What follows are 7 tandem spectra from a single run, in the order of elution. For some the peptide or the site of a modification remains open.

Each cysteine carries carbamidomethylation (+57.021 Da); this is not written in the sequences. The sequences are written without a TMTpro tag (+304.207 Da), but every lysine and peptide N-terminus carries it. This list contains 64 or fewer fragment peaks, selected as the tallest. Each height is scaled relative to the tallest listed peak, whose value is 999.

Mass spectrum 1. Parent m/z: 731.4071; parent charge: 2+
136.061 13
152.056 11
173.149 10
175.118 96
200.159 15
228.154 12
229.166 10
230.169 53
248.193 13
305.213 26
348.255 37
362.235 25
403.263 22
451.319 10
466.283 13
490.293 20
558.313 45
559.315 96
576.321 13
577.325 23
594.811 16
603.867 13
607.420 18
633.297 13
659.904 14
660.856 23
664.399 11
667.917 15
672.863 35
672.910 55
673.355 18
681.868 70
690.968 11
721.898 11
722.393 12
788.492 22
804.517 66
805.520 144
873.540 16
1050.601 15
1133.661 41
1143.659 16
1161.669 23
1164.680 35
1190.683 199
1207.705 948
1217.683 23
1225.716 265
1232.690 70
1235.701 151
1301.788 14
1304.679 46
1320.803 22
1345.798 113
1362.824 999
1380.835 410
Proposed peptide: GQS[+79.9663]PTKR
Reliability: probable, 90%
Modifications: phosphorylation on S3 | Chemical formula: C47[13C]14H107N14[15N]4O20P | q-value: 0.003
What each peak is:
136.061 13 ?
152.056 11 ?
173.149 10 ?
175.118 96 y(1)
200.159 15 ?
228.154 12 ?
229.166 10 ?
230.169 53 ?
248.193 13 ?
305.213 26 intact tag
348.255 37 ?
362.235 25 b(1)
403.263 22 y(4)²⁺
451.319 10 ?
466.283 13 ?
490.293 20 b(2)
558.313 45 ?
559.315 96 b(3)-H3PO4
576.321 13 ?
577.325 23 ?
594.811 16 ?
603.867 13 ?
607.420 18 y(2)
633.297 13 ?
659.904 14 ?
660.856 23 ?
664.399 11 ?
667.917 15 ?
672.863 35 ?
672.910 55 ?
673.355 18 ?
681.868 70 ?
690.968 11 ?
721.898 11 ?
722.393 12 ?
788.492 22 y(4)-NH3
804.517 66 ?
805.520 144 y(4)
873.540 16 ?
1050.601 15 ?
1133.661 41 ?
1143.659 16 ?
1161.669 23 ?
1164.680 35 ?
1190.683 199 ?
1207.705 948 ?
1217.683 23 ?
1225.716 265 ?
1232.690 70 ?
1235.701 151 ?
1301.788 14 ?
1304.679 46 ?
1320.803 22 ?
1345.798 113 ?
1362.824 999 ?
1380.835 410 ?

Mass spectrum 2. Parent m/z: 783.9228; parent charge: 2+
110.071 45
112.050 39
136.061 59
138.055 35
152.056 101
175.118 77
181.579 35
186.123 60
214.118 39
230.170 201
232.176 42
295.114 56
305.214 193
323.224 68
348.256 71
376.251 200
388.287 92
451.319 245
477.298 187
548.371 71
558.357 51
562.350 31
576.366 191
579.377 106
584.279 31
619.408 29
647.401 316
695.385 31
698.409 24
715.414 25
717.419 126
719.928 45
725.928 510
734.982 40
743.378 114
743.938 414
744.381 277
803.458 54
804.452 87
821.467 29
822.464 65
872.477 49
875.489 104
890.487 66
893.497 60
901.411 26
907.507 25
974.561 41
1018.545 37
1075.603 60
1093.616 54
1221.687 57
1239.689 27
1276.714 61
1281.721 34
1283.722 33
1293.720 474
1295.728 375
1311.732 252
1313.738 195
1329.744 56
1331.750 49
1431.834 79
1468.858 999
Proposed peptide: ATVASSS[+79.9663]QK
Reliability: likely, 80%
Also possible: ATVASS[+79.9663]SQK (unlikely, 10%); ATVAS[+79.9663]SSQK (unlikely, 10%)
Too few site-determining ions to place the modification firmly.
What each peak is (top candidate):
110.071 45 ?
112.050 39 ?
136.061 59 ?
138.055 35 ?
152.056 101 ?
175.118 77 ?
181.579 35 ?
186.123 60 ?
214.118 39 ?
230.170 201 ?
232.176 42 ?
295.114 56 ?
305.214 193 intact tag
323.224 68 ?
348.256 71 a(1)
376.251 200 b(1)
388.287 92 ?
451.319 245 y(1)
477.298 187 b(2)
548.371 71 a(3)
558.357 51 b(3)-H2O
562.350 31 y(2)-NH3
576.366 191 b(3)
579.377 106 y(2)
584.279 31 ?
619.408 29 a(4)
647.401 316 b(4)
695.385 31 ?
698.409 24 ?
715.414 25 ?
717.419 126 ?
719.928 45 ?
725.928 510 ?
734.982 40 ?
743.378 114 ?
743.938 414 ?
744.381 277 ?
803.458 54 b(6)-H2O
804.452 87 ?
821.467 29 b(6)
822.464 65 y(5)-H3PO4
872.477 49 ?
875.489 104 ?
890.487 66 b(7)-H3PO4
893.497 60 y(6)-H3PO4
901.411 26 ?
907.507 25 ?
974.561 41 ?
1018.545 37 b(8)-H3PO4
1075.603 60 ?
1093.616 54 y(8)-H3PO4
1221.687 57 ?
1239.689 27 ?
1276.714 61 ?
1281.721 34 ?
1283.722 33 ?
1293.720 474 ?
1295.728 375 ?
1311.732 252 ?
1313.738 195 ?
1329.744 56 ?
1331.750 49 ?
1431.834 79 ?
1468.858 999 ?

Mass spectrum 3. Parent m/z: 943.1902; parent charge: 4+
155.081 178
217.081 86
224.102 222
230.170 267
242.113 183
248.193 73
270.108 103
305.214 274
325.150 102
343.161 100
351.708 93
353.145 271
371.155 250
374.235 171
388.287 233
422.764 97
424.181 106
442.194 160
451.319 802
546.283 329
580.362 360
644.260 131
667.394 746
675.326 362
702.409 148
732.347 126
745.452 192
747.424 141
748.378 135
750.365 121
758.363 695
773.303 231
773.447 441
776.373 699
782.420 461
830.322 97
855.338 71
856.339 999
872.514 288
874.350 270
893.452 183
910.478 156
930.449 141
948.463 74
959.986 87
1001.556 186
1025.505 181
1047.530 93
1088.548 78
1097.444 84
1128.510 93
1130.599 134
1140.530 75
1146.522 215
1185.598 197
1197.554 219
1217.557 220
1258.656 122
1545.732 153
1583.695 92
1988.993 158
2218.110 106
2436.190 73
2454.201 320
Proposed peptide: S[+79.9663]GDETPGSEAPGDKAVEEQGDDQDSEK
Reliability: confident, 99%
Modifications: phosphorylation on S1 | Chemical formula: C133[13C]21H245N34[15N]6O66P | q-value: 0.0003
What each peak is:
155.081 178 int(PG)
217.081 86 int(SE)
224.102 222 int(PGS-H2O)
230.170 267 ?
242.113 183 int(PGS)
248.193 73 ?
270.108 103 int(PGD)
305.214 274 intact tag
325.150 102 ?
343.161 100 int(TPGS)
351.708 93 ?
353.145 271 ?
371.155 250 int(PGSE)
374.235 171 ?
388.287 233 ?
422.764 97 ?
424.181 106 ?
442.194 160 int(PGSEA)
451.319 802 y(1)
546.283 329 b(3)-H3PO4
580.362 360 y(2)
644.260 131 b(3)
667.394 746 y(3)
675.326 362 b(4)-H3PO4
702.409 148 int(PGDK)
732.347 126 ?
745.452 192 ?
747.424 141 ?
748.378 135 ?
750.365 121 ?
758.363 695 ?
773.303 231 b(4)
773.447 441 int(PGDKA)
776.373 699 b(5)-H3PO4
782.420 461 y(4)
830.322 97 ?
855.338 71 ?
856.339 999 b(5)-H2O
872.514 288 int(PGDKAV)
874.350 270 b(5)
893.452 183 y(5)-NH3
910.478 156 y(5)
930.449 141 b(7)-H3PO4
948.463 74 ?
959.986 87 b(14)-H3PO4²⁺
1001.556 186 ?
1025.505 181 y(6)
1047.530 93 ?
1088.548 78 ?
1097.444 84 b(8)-H2O
1128.510 93 ?
1130.599 134 ?
1140.530 75 y(7)
1146.522 215 b(9)-H3PO4
1185.598 197 ?
1197.554 219 y(8)
1217.557 220 b(10)-H3PO4
1258.656 122 ?
1545.732 153 ?
1583.695 92 y(11)
1988.993 158 ?
2218.110 106 b(17)-H3PO4
2436.190 73 ?
2454.201 320 ?

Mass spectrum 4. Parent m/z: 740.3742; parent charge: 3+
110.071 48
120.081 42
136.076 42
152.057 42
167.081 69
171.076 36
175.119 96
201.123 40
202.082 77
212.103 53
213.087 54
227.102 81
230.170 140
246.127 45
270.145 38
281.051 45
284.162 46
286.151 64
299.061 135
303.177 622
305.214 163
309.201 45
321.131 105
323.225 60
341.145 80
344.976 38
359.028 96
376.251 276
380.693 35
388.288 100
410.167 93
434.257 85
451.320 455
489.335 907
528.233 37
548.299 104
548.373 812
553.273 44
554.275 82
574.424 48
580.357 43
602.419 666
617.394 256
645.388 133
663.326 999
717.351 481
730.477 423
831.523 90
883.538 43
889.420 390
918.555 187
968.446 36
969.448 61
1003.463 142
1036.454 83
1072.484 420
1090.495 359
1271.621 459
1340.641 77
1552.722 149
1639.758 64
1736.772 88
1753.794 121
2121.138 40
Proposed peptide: ENDPENSLSTLS[+79.9663]PK
Reliability: confident, 99%
Modifications: phosphorylation on S12 | Chemical formula: C79[13C]14H154N19[15N]4O36P
What each peak is:
110.071 48 ?
120.081 42 ?
136.076 42 ?
152.057 42 ?
167.081 69 ?
171.076 36 ?
175.119 96 ?
201.123 40 int(SL)
202.082 77 int(NS)
212.103 53 ?
213.087 54 int(DP)
227.102 81 int(PE)
230.170 140 ?
246.127 45 ?
270.145 38 ?
281.051 45 ?
284.162 46 ?
286.151 64 ?
299.061 135 ?
303.177 622 ?
305.214 163 intact tag
309.201 45 y(3)-H3PO4²⁺
321.131 105 ?
323.225 60 ?
341.145 80 int(PEN)
344.976 38 ?
359.028 96 ?
376.251 276 ?
380.693 35 ?
388.288 100 ?
410.167 93 ?
434.257 85 b(1)
451.320 455 y(1)
489.335 907 ?
528.233 37 ?
548.299 104 b(2)
548.373 812 y(2)
553.273 44 ?
554.275 82 ?
574.424 48 ?
580.357 43 ?
602.419 666 ?
617.394 256 y(3)-H3PO4
645.388 133 ?
663.326 999 b(3)
717.351 481 ?
730.477 423 y(4)-H3PO4
831.523 90 y(5)-H3PO4
883.538 43 ?
889.420 390 b(5)
918.555 187 y(6)-H3PO4
968.446 36 ?
969.448 61 ?
1003.463 142 b(6)
1036.454 83 ?
1072.484 420 b(7)-H2O
1090.495 359 b(7)
1271.621 459 ?
1340.641 77 ?
1552.722 149 ?
1639.758 64 ?
1736.772 88 ?
1753.794 121 ?
2121.138 40 ?

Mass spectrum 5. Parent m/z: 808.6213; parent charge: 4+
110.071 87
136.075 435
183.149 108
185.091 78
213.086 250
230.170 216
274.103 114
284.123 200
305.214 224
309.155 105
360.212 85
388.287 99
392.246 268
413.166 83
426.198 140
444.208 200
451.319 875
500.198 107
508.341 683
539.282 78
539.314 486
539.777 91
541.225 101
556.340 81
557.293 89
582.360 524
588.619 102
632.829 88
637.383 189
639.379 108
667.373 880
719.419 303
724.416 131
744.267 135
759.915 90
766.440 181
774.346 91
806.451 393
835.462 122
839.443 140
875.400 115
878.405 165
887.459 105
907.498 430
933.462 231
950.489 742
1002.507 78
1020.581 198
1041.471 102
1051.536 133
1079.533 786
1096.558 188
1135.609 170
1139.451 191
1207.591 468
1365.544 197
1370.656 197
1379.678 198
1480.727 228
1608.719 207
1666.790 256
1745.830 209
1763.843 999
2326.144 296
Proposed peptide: SFQVS[+79.9663]DEQYPDATDEDLTSHMK
Reliability: confident, 99%
Modifications: phosphorylation on S5 | Chemical formula: C123[13C]14H210N29[15N]4O52PS | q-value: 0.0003
What each peak is:
110.071 87 imm(H)
136.075 435 imm(Y)
183.149 108 ?
185.091 78 int(PD-CO)
213.086 250 int(PD)
230.170 216 ?
274.103 114 ?
284.123 200 int(PDA)
305.214 224 intact tag
309.155 105 ?
360.212 85 y(3)²⁺
388.287 99 ?
392.246 268 b(1)
413.166 83 ?
426.198 140 ?
444.208 200 ?
451.319 875 y(1)
500.198 107 int(PDATD)
508.341 683 ?
539.282 78 ?
539.314 486 b(2)
539.777 91 ?
541.225 101 ?
556.340 81 ?
557.293 89 ?
582.360 524 y(2)
588.619 102 y(13)³⁺
632.829 88 y(8)²⁺
637.383 189 ?
639.379 108 a(3)
667.373 880 b(3)
719.419 303 y(3)
724.416 131 ?
744.267 135 ?
759.915 90 ?
766.440 181 b(4)
774.346 91 ?
806.451 393 y(4)
835.462 122 b(5)-H3PO4
839.443 140 ?
875.400 115 ?
878.405 165 ?
887.459 105 ?
907.498 430 y(5)
933.462 231 ?
950.489 742 b(6)-H3PO4
1002.507 78 ?
1020.581 198 y(6)
1041.471 102 ?
1051.536 133 ?
1079.533 786 b(7)-H3PO4
1096.558 188 ?
1135.609 170 y(7)
1139.451 191 ?
1207.591 468 b(8)-H3PO4
1365.544 197 ?
1370.656 197 b(9)-H3PO4
1379.678 198 y(9)
1480.727 228 y(10)
1608.719 207 ?
1666.790 256 y(12)
1745.830 209 y(13)-H2O
1763.843 999 y(13)
2326.144 296 ?

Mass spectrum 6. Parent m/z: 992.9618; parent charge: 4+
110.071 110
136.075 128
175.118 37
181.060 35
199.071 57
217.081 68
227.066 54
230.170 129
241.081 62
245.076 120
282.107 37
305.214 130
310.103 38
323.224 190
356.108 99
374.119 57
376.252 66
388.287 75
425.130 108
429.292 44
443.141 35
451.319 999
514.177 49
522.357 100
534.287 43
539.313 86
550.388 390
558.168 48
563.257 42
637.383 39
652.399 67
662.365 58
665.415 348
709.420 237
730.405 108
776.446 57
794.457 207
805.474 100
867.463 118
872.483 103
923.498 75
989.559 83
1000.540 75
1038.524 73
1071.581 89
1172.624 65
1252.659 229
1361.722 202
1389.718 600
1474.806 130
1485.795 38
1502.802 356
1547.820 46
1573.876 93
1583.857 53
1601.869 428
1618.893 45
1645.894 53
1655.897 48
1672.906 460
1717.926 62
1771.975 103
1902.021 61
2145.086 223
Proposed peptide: AYLGYQATPSGSSGSLSTSSSSS[+79.9663]PPGT[+79.9663]PSPADAK
Reliability: unlikely, 30%
Also possible: AYLGYQATPSGS[+79.9663]SGSLSTSSSSSPPGT[+79.9663]PSPADAK (unlikely, 5%); AYLGYQATPS[+79.9663]GSSGSLSTSSSSSPPGT[+79.9663]PSPADAK (unlikely, 5%); AYLGYQATPSGSSGSLSTSSSS[+79.9663]SPPGT[+79.9663]PSPADAK (unlikely, 5%)
Too few site-determining ions to place the modification firmly.
What each peak is (top candidate):
110.071 110 ?
136.075 128 imm(Y)
175.118 37 ?
181.060 35 ?
199.071 57 ?
217.081 68 ?
227.066 54 ?
230.170 129 ?
241.081 62 ?
245.076 120 ?
282.107 37 ?
305.214 130 intact tag
310.103 38 ?
323.224 190 ?
356.108 99 ?
374.119 57 ?
376.252 66 b(1)
388.287 75 ?
425.130 108 ?
429.292 44 ?
443.141 35 ?
451.319 999 y(1)
514.177 49 ?
522.357 100 y(2)
534.287 43 ?
539.313 86 b(2)
550.388 390 ?
558.168 48 ?
563.257 42 ?
637.383 39 y(3)
652.399 67 b(3)
662.365 58 y(11)-H3PO4²⁺
665.415 348 ?
709.420 237 b(4)
730.405 108 ?
776.446 57 ?
794.457 207 ?
805.474 100 y(5)
867.463 118 ?
872.483 103 b(5)
923.498 75 ?
989.559 83 y(7)
1000.540 75 b(6)
1038.524 73 ?
1071.581 89 b(7)
1172.624 65 b(8)
1252.659 229 b(9)-NH3
1361.722 202 ?
1389.718 600 ?
1474.806 130 ?
1485.795 38 ?
1502.802 356 ?
1547.820 46 ?
1573.876 93 ?
1583.857 53 ?
1601.869 428 ?
1618.893 45 ?
1645.894 53 ?
1655.897 48 ?
1672.906 460 ?
1717.926 62 ?
1771.975 103 ?
1902.021 61 ?
2145.086 223 ?

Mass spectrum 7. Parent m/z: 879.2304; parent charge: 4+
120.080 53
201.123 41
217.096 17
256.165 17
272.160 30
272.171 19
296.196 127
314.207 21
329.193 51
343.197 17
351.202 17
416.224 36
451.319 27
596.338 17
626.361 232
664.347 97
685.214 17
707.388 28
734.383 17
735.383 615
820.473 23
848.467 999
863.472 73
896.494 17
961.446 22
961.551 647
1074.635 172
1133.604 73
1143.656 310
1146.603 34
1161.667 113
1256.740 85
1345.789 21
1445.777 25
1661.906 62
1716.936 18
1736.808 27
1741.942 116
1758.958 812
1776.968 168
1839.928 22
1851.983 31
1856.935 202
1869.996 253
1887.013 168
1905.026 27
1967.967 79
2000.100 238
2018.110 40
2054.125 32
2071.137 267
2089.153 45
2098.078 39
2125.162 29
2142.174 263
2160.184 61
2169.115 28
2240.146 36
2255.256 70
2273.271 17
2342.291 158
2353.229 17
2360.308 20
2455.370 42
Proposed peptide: TEEAILISLAALQPGLTQVGSRPAS[+79.9663]PLSGPR
Reliability: confident, 99%
Modifications: phosphorylation on S25 | Chemical formula: C145[13C]7H259N40[15N]2O50P
What each peak is:
120.080 53 ?
201.123 41 int(IS)
217.096 17 ?
256.165 17 int(LAA)
272.160 30 int(SLA)
272.171 19 y(2)
296.196 127 int(LIS-H2O)
314.207 21 int(LIS)
329.193 51 y(3)
343.197 17 int(LTQ)
351.202 17 ?
416.224 36 y(4)
451.319 27 ?
596.338 17 int(PGLTQV)
626.361 232 y(6)
664.347 97 b(3)
685.214 17 ?
707.388 28 a(4)
734.383 17 ?
735.383 615 b(4)
820.473 23 a(5)
848.467 999 b(5)
863.472 73 y(9)-H3PO4
896.494 17 ?
961.446 22 y(9)
961.551 647 b(6)
1074.635 172 b(7)
1133.604 73 ?
1143.656 310 b(8)-H2O
1146.603 34 ?
1161.667 113 b(8)
1256.740 85 b(9)-H2O
1345.789 21 b(10)
1445.777 25 ?
1661.906 62 y(17)-H3PO4
1716.936 18 ?
1736.808 27 ?
1741.942 116 ?
1758.958 812 y(18)-H3PO4
1776.968 168 ?
1839.928 22 ?
1851.983 31 ?
1856.935 202 y(18)
1869.996 253 ?
1887.013 168 y(19)-H3PO4
1905.026 27 ?
1967.967 79 y(19)-NH3
2000.100 238 y(20)-H3PO4
2018.110 40 ?
2054.125 32 ?
2071.137 267 y(21)-H3PO4
2089.153 45 ?
2098.078 39 y(20)
2125.162 29 ?
2142.174 263 y(22)-H3PO4
2160.184 61 ?
2169.115 28 y(21)
2240.146 36 y(22)
2255.256 70 y(23)-H3PO4
2273.271 17 ?
2342.291 158 y(24)-H3PO4
2353.229 17 y(23)
2360.308 20 ?
2455.370 42 y(25)-H3PO4

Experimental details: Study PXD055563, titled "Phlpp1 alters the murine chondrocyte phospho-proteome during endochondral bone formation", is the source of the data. Taxon: Mus musculus. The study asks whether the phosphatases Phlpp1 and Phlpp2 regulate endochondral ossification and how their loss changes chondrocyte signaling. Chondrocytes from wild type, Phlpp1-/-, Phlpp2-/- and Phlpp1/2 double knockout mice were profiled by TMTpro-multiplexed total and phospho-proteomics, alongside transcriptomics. The sample: material: chondrocytes; extract: phosphopeptide enriched (Fe-NTA); fraction: 12. Protease: trypsin. Spectra from Orbitrap Fusion Lumos.